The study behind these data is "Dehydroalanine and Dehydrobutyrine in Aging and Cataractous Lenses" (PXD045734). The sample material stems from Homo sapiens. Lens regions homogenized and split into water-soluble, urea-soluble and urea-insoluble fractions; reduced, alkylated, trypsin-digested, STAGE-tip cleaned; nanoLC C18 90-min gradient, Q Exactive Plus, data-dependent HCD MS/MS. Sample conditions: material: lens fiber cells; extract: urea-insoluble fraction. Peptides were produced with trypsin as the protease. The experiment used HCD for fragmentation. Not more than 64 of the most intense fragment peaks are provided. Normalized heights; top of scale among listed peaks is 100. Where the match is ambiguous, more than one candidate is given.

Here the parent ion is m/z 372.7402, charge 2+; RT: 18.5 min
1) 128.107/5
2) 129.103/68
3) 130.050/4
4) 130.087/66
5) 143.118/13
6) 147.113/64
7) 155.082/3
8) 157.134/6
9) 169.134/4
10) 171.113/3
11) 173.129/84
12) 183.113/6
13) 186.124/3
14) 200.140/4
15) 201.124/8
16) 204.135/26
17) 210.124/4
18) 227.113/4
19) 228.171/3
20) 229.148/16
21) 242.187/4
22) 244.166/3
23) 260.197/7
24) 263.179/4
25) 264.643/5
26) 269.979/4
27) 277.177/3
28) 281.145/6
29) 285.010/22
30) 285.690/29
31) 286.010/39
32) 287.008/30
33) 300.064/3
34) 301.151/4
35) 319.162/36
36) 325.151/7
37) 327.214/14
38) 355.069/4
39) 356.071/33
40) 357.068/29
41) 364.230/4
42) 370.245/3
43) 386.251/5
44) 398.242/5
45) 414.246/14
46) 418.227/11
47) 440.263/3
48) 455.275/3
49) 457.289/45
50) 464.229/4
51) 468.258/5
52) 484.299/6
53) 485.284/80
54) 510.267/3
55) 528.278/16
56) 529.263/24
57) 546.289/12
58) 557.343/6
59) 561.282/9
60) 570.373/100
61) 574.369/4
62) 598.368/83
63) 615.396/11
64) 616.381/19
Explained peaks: 147.11 (y1) | 260.20 (y2) | 574.37 (y5) | 171.11 (b2) | 327.21 (b3) | 414.25 (b4) | 485.28 (b5) | 598.37 (b6) | 129.10 (y1-H2O) | 130.09 (y1-NH3) | 242.19 (y2-H2O) | 201.12 (y4-NH3(2+)) | 557.34 (y5-NH3) | 468.26 (b5-NH3) | 143.12 (a2) | 386.25 (a4) | 457.29 (a5) | 570.37 (a6) | 364.23 (prec-NH3(2+))
Candidate peptides:
1) GIRSALK (prob. 95%)
Molecular formula: C32H61N11O9
Error: +0.6 ppm
Matched intensity: 51%
Cleavages seen: 5 of 6
Source protein: Gap junction alpha-8 protein (GJA8, P48165)
Location: 231-237
Species: Homo sapiens
Residues the ladder does not order: G1-I2